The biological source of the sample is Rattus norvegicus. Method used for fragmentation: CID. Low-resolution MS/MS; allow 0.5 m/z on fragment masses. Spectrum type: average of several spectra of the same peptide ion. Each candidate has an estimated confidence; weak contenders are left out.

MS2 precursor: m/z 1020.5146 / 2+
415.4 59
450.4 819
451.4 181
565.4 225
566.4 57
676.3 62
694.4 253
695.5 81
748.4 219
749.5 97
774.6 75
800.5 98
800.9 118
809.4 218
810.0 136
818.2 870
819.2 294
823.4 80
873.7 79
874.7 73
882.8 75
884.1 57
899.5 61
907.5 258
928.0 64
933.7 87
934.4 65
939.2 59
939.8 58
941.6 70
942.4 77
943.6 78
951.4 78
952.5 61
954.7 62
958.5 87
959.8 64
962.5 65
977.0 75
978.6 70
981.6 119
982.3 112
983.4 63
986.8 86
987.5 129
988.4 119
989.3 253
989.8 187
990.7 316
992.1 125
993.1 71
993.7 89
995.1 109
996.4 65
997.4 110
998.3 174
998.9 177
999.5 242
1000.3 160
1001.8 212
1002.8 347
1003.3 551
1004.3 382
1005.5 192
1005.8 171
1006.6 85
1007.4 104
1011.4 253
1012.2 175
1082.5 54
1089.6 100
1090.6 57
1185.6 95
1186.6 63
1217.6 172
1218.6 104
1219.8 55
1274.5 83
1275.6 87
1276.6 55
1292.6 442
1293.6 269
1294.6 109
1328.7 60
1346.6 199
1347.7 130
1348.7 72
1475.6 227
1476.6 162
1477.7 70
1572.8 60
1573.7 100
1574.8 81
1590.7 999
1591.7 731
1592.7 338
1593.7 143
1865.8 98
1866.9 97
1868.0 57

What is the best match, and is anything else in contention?
YLESVRPLMKEEDFQR
Probability correct: 99%

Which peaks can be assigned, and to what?
450.4: y3; 451.4: y3 13C; 565.4: y4; 566.4: y4 13C; 676.3: y5-H2O; 694.4: y5; 695.5: y5 13C; 748.4: b6; 749.5: b6 13C; 774.6: y12++; 818.2: y13++; 823.4: y6; 934.4: y7-NH3; 939.2: y15++; 941.6: b8-NH3; 951.4: y7; 952.5: y7 13C; 958.5: b8; 1011.4: precursor-H2O++; 1082.5: y8; 1089.6: b9; 1090.6: b9 13C; 1217.6: b10; 1218.6: b10 13C; 1275.6: y10-NH3; 1276.6: y10-NH3 13C; 1292.6: y10; 1293.6: y10 13C; 1328.7: b11-H2O; 1346.6: b11; 1347.7: b11 13C; 1475.6: b12; 1476.6: b12 13C; 1572.8: b13-H2O; 1573.7: b13-NH3; 1574.8: b13-NH3 13C; 1590.7: b13; 1591.7: b13 13C; 1865.8: b15; 1866.9: b15 13C